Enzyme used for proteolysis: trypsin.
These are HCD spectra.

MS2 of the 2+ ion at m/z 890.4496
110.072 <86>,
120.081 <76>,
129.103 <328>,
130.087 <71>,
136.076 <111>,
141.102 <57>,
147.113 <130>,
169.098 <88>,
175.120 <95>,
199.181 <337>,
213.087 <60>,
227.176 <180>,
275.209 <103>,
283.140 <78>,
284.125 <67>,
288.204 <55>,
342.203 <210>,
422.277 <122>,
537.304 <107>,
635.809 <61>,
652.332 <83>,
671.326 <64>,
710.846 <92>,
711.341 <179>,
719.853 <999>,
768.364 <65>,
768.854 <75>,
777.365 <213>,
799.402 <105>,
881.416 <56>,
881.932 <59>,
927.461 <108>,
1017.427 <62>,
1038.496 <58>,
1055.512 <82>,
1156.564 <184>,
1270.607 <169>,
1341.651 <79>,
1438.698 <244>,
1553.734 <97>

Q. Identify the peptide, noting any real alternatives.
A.
1) LLDPANTQQFDDFKK 99%

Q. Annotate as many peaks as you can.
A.
120.08 → immonium F
129.10 → y1-H2O
130.09 → y1-NH3
141.10 → PA-CO internal
147.11 → y1
169.10 → PA internal
199.18 → a2
213.09 → DP internal
227.18 → b2
275.21 → y2
283.14 → PAN internal
284.13 → DPA internal
342.20 → b3
422.28 → y3
537.30 → y4
635.81 → y10²⁺
652.33 → y5
671.33 → y11²⁺
710.85 → y12-H2O²⁺
711.34 → y12-NH3²⁺
719.85 → y12²⁺
768.36 → y13-H2O²⁺
768.85 → y13-NH3²⁺
777.37 → y13²⁺
799.40 → y6
881.93 → p-NH3²⁺
927.46 → y7
1038.50 → y8-NH3
1055.51 → y8
1156.56 → y9
1270.61 → y10
1341.65 → y11
1438.70 → y12
1553.73 → y13

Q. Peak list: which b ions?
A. b2 and b3.

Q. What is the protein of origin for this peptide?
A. GATOR2 complex protein WDR59 (WDR59, Q6PJI9), residues 850 to 864.

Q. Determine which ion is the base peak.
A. Identity of m/z 719.853: y12²⁺ - the last 12 residues (PANTQQFDDFKK), charge 2+.

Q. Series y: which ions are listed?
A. y1, y2, y3, y4, y5, y6, y7, y8, y9, y10, y11, y12 and y13.